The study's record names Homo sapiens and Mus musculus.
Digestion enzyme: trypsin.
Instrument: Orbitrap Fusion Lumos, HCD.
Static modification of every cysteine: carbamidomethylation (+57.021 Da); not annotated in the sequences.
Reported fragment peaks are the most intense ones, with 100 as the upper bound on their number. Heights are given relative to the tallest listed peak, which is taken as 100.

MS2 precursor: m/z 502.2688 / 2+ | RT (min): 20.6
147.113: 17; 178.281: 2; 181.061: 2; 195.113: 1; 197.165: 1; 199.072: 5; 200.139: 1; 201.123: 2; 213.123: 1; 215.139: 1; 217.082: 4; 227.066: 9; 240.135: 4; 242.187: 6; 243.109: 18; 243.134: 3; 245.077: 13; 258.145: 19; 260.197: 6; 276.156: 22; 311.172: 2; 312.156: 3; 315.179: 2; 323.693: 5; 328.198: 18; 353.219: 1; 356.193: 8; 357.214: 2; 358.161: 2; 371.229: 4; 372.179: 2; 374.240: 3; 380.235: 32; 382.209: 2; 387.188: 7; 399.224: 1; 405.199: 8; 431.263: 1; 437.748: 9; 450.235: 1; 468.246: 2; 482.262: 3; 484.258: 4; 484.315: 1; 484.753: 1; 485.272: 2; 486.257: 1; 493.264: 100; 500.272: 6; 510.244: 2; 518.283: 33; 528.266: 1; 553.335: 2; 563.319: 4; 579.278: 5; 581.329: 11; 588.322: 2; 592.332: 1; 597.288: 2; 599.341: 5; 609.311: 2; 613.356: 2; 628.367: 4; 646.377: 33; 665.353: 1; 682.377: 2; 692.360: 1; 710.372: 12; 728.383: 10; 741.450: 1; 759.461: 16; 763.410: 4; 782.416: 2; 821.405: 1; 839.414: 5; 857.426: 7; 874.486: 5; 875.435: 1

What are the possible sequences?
{"EDIKLEEK": 0.99}

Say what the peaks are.
147.113 = y1, 276.156 = y2, 405.199 = y3, 518.283 = y4, 646.377 = y5, 323.693 = y5^2, 759.461 = y6, 380.235 = y6^2, 874.486 = y7, 437.748 = y7^2, 245.077 = b2, 358.161 = b3, 486.257 = b4, 599.341 = b5, 728.383 = b6, 857.426 = b7, 258.145 = y2-H2O, 387.188 = y3-H2O, 500.272 = y4-H2O, 628.367 = y5-H2O, 315.179 = y5-NH3^2, 741.450 = y6-H2O, 371.229 = y6-H2O^2, 227.066 = b2-H2O, 468.246 = b4-H2O, 581.329 = b5-H2O, 710.372 = b6-H2O, 839.414 = b7-H2O, 217.082 = a2, 493.264 = prec-H2O^2, 215.139 = internal-LE-CO, 242.187 = internal-IK, 243.134 = internal-LE, 357.214 = internal-DIK, 372.179 = internal-LEE, 484.315 = internal-IKLE